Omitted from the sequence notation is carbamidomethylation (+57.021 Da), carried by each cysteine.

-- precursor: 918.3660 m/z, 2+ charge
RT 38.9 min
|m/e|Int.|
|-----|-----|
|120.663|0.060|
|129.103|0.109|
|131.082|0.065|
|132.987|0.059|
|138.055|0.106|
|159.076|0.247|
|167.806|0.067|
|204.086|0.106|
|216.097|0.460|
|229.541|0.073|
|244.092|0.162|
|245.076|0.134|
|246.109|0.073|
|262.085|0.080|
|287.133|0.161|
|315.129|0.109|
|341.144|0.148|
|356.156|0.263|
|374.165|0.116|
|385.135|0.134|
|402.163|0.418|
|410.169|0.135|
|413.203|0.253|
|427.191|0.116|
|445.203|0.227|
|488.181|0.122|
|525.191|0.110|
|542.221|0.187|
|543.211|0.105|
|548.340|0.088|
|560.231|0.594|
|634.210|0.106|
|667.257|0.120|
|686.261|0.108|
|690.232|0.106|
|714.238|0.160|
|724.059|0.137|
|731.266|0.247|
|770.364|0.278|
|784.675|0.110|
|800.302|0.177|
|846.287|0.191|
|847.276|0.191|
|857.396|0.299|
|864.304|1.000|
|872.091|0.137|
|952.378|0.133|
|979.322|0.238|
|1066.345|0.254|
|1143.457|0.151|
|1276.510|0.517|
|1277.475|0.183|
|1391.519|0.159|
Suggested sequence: SASQADPLSDPDQM(+15.99)NED (0.99)
Monoisotopic mass: 1834.7163 Da
Explained intensity: 76%
Backbone bonds with an ion: 8 of 16
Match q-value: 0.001
Taxon: Homo sapiens
Neutral mass: 1834.717 Da
Explained peaks:
131.08: a2
159.08: b2
216.10: int SQ
244.09: int DQ
245.08: y2-H2O
246.11: b3
262.09: int M(+15.99)N
287.13: int ASQ
315.13: int QAD
341.14: int PDQ
356.16: b4-H2O
374.17: b4
402.16: int SQAD
413.20: int DPLS
427.19: b5-H2O
445.20: b5
488.18: int PDQM(+15.99)
542.22: b6-H2O
543.21: b6-NH3
560.23: b6
634.21: y5-H2O
731.27: int PDQM(+15.99)NE
770.36: b8
800.30: y7-CH4SO
846.29: y7-H2O
847.28: y7-NH3
857.40: b9
864.30: y7
979.32: y8
1066.35: y9
1276.51: y11
1391.52: y12

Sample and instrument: Species in the dataset: Homo sapiens and Mus musculus. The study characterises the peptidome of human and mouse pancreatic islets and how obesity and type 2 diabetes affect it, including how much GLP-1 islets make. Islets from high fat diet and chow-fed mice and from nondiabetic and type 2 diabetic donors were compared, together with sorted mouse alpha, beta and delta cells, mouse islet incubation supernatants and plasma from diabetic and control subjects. Protease: none. Data acquired on Q Exactive.